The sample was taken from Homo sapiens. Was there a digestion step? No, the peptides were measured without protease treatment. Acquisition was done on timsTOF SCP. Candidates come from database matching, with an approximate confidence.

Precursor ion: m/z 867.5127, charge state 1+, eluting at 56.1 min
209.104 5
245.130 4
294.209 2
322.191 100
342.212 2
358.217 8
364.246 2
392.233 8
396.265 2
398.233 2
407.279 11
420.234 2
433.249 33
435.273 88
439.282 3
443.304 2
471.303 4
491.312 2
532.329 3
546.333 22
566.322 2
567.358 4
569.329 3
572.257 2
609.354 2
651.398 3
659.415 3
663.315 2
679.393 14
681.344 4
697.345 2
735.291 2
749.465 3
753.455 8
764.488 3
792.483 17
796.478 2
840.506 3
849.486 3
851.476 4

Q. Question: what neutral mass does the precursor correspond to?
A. Applying (m/z − 1.00728) × 1 yields 866.505 Da.

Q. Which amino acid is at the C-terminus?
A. Glycine (G).

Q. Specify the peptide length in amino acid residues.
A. Residues: 8.

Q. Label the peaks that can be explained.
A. 209.104 b2, 245.130 internal-PF, 322.191 b3, 358.217 internal-IPF, 407.279 a4, 433.249 y4, 435.273 b4, 471.303 internal-IIPF, 532.329 b5, 546.333 y5, 651.398 a6, 659.415 y6, 679.393 b6, 764.488 a7, 792.483 b7, 796.478 y7

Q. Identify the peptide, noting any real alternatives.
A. AHIIPFLG
Confidence: secure

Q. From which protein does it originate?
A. Palmitoyl-protein thioesterase 1 (PPT1, P50897), residues 299 to 306.

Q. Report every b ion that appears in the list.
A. b2, b3, b4, b5, b6 and b7.